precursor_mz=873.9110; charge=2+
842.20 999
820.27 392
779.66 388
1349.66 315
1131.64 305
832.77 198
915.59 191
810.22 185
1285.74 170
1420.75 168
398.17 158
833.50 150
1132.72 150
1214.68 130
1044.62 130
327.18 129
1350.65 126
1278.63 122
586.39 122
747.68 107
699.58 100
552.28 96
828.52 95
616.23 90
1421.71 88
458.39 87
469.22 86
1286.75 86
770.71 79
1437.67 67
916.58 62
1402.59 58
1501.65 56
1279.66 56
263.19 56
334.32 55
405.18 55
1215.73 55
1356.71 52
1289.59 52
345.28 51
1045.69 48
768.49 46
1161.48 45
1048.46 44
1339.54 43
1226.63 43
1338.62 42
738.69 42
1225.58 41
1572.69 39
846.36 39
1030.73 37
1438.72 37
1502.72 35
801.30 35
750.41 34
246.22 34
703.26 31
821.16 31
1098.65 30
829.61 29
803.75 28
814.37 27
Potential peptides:
  (+42.01)-M(+15.99)HAAM(+15.99)SESELQLVAR (0.99)
Chemical formula: C71H119N21O26S2; Monoisotopic mass: 1745.8077 Da; Bond coverage: 14 of 14
Peak labels:
842.20 999 <unknown>
820.27 392 <unknown>
779.66 388 <y14(2+)>
1349.66 315 <y12>
1131.64 305 <y10>
832.77 198 <unknown>
915.59 191 <y8>
810.22 185 <unknown>
1285.74 170 <unknown>
1420.75 168 <y13>
398.17 158 <b3>
833.50 150 <unknown>
1132.72 150 <y10 isotope>
1214.68 130 <unknown>
1044.62 130 <y9>
327.18 129 <b2>
1350.65 126 <y12 isotope>
1278.63 122 <y11>
586.39 122 <y5>
747.68 107 <unknown>
699.58 100 <y6>
552.28 96 <unknown>
828.52 95 <y7>
616.23 90 <b5>
1421.71 88 <y13 isotope>
458.39 87 <y4>
469.22 86 <b4>
1286.75 86 <unknown>
770.71 79 <unknown>
1437.67 67 <unknown>
916.58 62 <y8 isotope>
1402.59 58 <b12>
1501.65 56 <b13>
1279.66 56 <y11 isotope>
263.19 56 <unknown>
334.32 55 <unknown>
405.18 55 <unknown>
1215.73 55 <unknown>
1356.71 52 <unknown>
1289.59 52 <b11>
345.28 51 <y3>
1045.69 48 <y9 isotope>
768.49 46 <unknown>
1161.48 45 <b10>
1048.46 44 <b9>
1339.54 43 <unknown>
1226.63 43 <unknown>
1338.62 42 <unknown>
738.69 42 <unknown>
1225.58 41 <unknown>
1572.69 39 <b14>
846.36 39 <unknown>
1030.73 37 <unknown>
1438.72 37 <unknown>
1502.72 35 <b13 isotope>
801.30 35 <unknown>
750.41 34 <unknown>
246.22 34 <y2>
703.26 31 <b6>
821.16 31 <unknown>
1098.65 30 <unknown>
829.61 29 <y7 isotope>
803.75 28 <unknown>
814.37 27 <b7-18>

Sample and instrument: The sample material stems from Rattus rattus. Proteolysis: trypsin. Which instrument and fragmentation? LTQ Orbitrap Velos and CID. Fragment masses are of low resolution, good to about 0.5 m/z.